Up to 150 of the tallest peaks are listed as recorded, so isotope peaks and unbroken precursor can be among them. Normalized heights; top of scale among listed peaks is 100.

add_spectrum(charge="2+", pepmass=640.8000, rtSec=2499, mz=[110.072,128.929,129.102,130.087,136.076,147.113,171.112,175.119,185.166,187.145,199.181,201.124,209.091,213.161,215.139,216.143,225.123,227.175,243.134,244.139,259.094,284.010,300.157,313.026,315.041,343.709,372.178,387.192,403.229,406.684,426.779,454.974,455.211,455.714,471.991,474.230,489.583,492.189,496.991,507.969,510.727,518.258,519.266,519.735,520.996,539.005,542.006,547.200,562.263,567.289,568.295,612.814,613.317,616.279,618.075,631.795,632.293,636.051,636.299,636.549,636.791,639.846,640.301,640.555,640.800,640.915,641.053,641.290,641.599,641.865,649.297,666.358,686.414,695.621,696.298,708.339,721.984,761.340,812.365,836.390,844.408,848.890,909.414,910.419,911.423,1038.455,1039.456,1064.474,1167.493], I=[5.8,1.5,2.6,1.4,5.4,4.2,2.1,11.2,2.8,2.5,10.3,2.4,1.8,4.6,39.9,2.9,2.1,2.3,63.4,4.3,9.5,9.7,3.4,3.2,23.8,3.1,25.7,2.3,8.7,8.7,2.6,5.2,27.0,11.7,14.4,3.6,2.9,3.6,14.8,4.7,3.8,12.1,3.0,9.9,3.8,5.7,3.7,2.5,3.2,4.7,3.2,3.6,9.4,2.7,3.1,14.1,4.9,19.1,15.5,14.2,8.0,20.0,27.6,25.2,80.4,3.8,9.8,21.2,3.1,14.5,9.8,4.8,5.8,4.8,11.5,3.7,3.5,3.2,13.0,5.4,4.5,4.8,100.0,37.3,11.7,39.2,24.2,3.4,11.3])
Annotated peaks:
175.119,y1
403.229,y3
518.258,y4
649.297,y5
812.365,y6
406.684,y6++
909.414,y7
455.211,y7++
1038.455,y8
519.735,y8++
1167.493,y9
243.134,b2
372.178,b3
510.727,y8-H2O++
225.123,b2-H2O
215.139,a2
631.795,p-H2O++
259.094,int. EE
136.076,imm. Y
216.143,a2 isotope
244.139,b2 isotope
455.714,y7++ isotope
519.266,y4 isotope
632.293,p-H2O++ isotope
910.419,y7 isotope
911.423,y7 2nd isotope
1039.456,y8 isotope
Top hit: IEEPYMDIDR
ID confidence: 0.90
PTMs: none | Theoretical neutral mass: 1279.5755 Da | Precursor error: +7.8 ppm | Share of listed intensity explained: 50% | Species: Homo sapiens | Stretches of unproven order: I8-D9

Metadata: The sample was obtained from Homo sapiens. The spectra were recorded with HCD fragmentation.